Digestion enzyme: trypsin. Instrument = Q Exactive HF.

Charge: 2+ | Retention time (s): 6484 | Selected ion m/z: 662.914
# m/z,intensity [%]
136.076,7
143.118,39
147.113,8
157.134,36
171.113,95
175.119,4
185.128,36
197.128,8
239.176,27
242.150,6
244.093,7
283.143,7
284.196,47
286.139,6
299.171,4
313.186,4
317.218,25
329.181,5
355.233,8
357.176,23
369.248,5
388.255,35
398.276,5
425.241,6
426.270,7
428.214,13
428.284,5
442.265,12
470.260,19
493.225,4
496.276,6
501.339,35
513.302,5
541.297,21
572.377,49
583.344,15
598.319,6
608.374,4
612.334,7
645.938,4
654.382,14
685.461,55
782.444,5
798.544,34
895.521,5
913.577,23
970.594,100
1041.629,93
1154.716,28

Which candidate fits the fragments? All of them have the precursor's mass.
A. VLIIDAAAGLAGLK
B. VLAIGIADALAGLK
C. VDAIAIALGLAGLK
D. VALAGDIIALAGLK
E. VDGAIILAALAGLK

Answer: D (VALAGDIIALAGLK).

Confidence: 99%
Ion assignments:
m/z 970.594: y10
m/z 171.113: b2
m/z 1041.629: y11
m/z 685.461: y7
m/z 572.377: y6
m/z 284.196: b3
m/z 143.118: a2
m/z 185.128: internal AL
m/z 157.134: internal AL-CO
m/z 501.339: y5
m/z 388.255: y4
m/z 798.544: y8
m/z 1154.716: y12
m/z 317.218: y3
m/z 913.577: y9
m/z 357.176: internal LAGD
m/z 147.113: y1
m/z 355.233: b4
m/z 244.093: internal AGD
m/z 286.139: internal GDI
m/z 242.150: internal LAG
m/z 369.248: internal IALA
m/z 313.186: internal ALAG